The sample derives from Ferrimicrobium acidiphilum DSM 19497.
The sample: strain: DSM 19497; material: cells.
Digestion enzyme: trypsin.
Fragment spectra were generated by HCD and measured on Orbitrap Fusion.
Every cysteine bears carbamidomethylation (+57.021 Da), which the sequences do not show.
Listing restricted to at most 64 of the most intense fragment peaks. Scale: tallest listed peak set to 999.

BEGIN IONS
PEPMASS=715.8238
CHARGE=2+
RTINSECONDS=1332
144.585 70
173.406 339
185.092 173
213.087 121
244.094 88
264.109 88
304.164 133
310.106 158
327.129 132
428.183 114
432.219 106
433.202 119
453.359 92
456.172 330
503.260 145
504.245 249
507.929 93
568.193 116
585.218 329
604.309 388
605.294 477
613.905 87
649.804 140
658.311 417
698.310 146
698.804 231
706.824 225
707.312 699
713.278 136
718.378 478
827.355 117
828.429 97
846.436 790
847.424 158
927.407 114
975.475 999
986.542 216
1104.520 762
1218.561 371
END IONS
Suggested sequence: DPNEEQLTAQ[Deamidated]ER
Estimated confidence: strong, 95%
Molecular formula: C57H91N17O26 | Theoretical neutral mass: 1429.6321 Da | Cleavages seen: 10 of 11 | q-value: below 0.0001 | Protein match: AAA ATPase forming ring-shaped complexes (mpa, A0A0D8FXC0) | Position in protein: 6-17 | Measured neutral mass: 1429.633 Da
Ion assignments: 975.48 [y8+]; 846.44 [y7+]; 1104.52 [y9+]; 707.31 [parent-NH3++]; 718.38 [y6+]; 605.29 [y5+]; 658.31 [y11++]; 1218.56 [y10+]; 456.17 [b4+]; 585.22 [b5+]; 504.25 [y4+]; 706.82 [parent-H2O++]; 185.09 [a2+]; 310.11 [b3-NH3+]; 649.80 [y11-NH3++]; 713.28 [b6+]; 304.16 [y2+]; 327.13 [b3+]; 213.09 [b2+]; 433.20 [y3+]; 568.19 [b5-NH3+]; 927.41 [b8+]; 828.43 [y7-H2O+]; 244.09 [int. NE]